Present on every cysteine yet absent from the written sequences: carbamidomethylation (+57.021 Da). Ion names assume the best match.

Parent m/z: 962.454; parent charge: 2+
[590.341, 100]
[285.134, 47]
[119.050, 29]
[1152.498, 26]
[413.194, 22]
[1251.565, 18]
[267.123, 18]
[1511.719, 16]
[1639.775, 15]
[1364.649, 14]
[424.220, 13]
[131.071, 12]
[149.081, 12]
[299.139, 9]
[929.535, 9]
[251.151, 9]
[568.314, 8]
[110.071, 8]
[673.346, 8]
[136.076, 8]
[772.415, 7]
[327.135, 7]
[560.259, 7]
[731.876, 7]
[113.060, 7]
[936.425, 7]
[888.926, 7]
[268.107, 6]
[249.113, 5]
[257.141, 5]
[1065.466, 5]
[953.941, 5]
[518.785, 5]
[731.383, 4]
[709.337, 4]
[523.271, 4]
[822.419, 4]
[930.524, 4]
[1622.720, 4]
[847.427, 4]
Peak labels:
m/z 936.425: y8
m/z 1065.466: y9
m/z 1152.498: y10
m/z 1251.565: y11
m/z 1364.649: y12
m/z 1511.719: y13
m/z 1639.775: y14
m/z 888.926: y15^2
m/z 285.134: b2
m/z 413.194: b3
m/z 560.259: b4
m/z 673.346: b5
m/z 772.415: b6
m/z 267.123: b2-H2O
m/z 257.141: a2
m/z 953.941: prec-NH3^2
m/z 110.071: Imm-H
Rank 1: FHQFLVSETECGNISR, probability 0.99
Mods: only the fixed ones
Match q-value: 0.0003
Protein match: RNA cytosine-C(5)-methyltransferase NSUN2 (NSUN2, Q5ZLV4)
Protein's organism: Gallus gallus
Measured neutral mass: 1922.893 Da
Order taken from the database: T9-R16

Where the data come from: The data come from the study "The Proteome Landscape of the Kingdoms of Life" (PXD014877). Sample conditions: organism: Gallus gallus; fraction: high-pH fraction 7. enzyme=trypsin. Mass spectrometer: Q Exactive. Fragmentation method: HCD.